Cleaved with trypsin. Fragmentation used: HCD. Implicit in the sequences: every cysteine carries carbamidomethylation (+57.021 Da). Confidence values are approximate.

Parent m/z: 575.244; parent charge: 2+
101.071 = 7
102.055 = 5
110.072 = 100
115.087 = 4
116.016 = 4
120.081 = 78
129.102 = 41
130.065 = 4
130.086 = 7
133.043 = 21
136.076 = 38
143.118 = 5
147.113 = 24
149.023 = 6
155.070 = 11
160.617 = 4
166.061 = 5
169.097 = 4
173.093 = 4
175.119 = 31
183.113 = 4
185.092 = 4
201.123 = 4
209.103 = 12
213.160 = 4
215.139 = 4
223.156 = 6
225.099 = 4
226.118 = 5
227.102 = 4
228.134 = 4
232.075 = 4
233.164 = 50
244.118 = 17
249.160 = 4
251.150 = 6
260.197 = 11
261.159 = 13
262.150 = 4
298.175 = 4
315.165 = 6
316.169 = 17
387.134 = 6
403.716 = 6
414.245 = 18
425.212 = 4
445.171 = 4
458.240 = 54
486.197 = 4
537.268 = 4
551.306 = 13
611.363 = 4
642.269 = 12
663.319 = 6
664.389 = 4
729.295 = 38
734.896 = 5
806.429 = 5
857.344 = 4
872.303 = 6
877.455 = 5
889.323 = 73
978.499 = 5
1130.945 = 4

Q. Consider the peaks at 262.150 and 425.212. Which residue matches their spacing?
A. The interval measures 163.062 and matches tyrosine (Y), residue mass 163.063.

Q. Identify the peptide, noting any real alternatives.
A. FLCSGCYSR (very high)

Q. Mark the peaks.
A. 120.081 imm F, 133.043 imm C(cam), 136.076 imm Y, 175.119 y1, 233.164 a2, 261.159 b2, 262.150 y2, 425.212 y3, 445.171 y7++, 642.269 y5, 729.295 y6, 872.303 y7-NH3, 889.323 y7

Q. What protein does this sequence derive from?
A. Sperm acrosome membrane-associated protein 6 (SPACA6, W5XKT8), residues 137 to 145.

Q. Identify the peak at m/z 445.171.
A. That peak, m/z 445.171, is y7++: the last 7 residues (CSGCYSR), charge 2+.

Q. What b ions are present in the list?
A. b2.